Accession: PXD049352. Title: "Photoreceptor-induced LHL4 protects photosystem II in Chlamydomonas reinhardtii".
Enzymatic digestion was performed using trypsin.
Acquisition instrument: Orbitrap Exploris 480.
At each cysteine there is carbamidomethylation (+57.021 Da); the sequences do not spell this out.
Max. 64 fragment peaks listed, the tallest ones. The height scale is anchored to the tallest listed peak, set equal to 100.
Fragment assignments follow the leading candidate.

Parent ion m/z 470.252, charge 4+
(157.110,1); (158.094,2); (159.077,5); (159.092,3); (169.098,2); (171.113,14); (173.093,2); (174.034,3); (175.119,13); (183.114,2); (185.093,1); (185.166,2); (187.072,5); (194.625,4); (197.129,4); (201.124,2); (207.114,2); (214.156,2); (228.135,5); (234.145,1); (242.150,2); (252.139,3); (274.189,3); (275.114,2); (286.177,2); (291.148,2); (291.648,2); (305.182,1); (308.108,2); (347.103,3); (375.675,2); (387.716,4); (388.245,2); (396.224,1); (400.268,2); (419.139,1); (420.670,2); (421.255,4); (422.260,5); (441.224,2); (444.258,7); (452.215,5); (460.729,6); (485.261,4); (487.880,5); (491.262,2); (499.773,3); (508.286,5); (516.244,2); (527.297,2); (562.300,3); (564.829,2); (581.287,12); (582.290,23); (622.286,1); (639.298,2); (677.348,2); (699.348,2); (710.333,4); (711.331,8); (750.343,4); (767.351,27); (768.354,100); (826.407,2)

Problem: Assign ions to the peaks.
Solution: y1 175.119, y8++ 444.258, y9++ 508.286, y4-H2O 485.261, b7 750.343, y3++ 194.625, y7++ 387.716, y9-NH3++ 499.773, y4++ 252.139, y1-NH3 158.094, y10++ 564.829, y3 388.245, b7++ 375.675, a2 207.114, y1-H2O 157.110, b6 622.286

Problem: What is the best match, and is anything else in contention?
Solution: FSKDGSQLQLTAVDGRR
Confidence: high, 99%
Alternatives: -
Apparently also in the isolation window: GIGECFVR, charge 2, m/z 469.23; its peaks: b2 171.113, b3 228.135, y2 274.189, y3 421.255, y4 581.287, y5 710.333, y6 767.351